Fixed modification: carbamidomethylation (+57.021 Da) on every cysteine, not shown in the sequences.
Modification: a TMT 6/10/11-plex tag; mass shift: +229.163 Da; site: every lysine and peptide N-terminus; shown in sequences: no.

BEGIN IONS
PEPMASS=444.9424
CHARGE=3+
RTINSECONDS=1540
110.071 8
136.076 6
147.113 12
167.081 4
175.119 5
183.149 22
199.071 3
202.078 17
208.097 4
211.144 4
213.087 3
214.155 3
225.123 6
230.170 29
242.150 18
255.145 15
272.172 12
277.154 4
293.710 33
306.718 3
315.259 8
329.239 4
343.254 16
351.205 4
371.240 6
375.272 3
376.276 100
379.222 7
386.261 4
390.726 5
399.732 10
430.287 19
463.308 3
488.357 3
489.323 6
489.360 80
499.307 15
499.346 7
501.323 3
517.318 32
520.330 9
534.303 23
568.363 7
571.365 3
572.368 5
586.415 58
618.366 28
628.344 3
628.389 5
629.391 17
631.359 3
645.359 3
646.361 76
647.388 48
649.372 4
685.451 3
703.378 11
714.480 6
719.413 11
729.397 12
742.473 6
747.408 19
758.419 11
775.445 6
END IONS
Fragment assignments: 376.28 -> y1, 489.36 -> y2, 646.36 -> b4, 586.42 -> y3, 293.71 -> y3(2+), 517.32 -> b3, 230.17 -> cleaved tag, 618.37 -> a4, 183.15 -> int(PL-CO), 747.41 -> b5, 430.29 -> b2, 343.25 -> b1, 499.31 -> b3-H2O, 729.40 -> b5-H2O, 719.41 -> a5, 315.26 -> a1, 489.32 -> a3, 211.14 -> int(PL), 628.34 -> b4-H2O
Putative peptide: ISSETPLK
Estimated probability: 0.99
Alternatives: none
PTMs: only the fixed ones | Precursor error: -0.9 ppm | Bonds covered: 7 of 7 | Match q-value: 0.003 | Precursor neutral mass: 1331.805 Da | Residues the ladder does not order: none

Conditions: Organism(s): Chryseobacterium sp. P567. Conditions of this sample: strain: WX1; material: cells; time: 24 h; medium: doxycycline degradation medium. Peptides were produced with trypsin as the protease. Spectra were recorded on Orbitrap Exploris 480 using HCD fragmentation.